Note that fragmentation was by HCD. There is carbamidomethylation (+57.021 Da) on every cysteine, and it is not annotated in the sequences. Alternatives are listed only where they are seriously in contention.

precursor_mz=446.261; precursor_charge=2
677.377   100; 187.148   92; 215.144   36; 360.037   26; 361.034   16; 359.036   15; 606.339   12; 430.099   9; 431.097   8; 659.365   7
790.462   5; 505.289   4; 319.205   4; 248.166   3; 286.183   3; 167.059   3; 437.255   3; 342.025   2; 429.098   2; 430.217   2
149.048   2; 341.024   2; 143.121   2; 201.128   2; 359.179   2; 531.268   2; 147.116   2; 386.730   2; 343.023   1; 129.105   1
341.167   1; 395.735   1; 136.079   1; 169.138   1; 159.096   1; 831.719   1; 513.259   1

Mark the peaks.
386.730 y7-H2O 2+, 395.735 y7 2+, 437.255 p-H2O 2+, 505.289 y4, 606.339 y5, 659.365 y6-H2O, 677.377 y6, 790.462 y7

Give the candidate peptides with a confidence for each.
TIATKQ[+0.9840]TK, 98%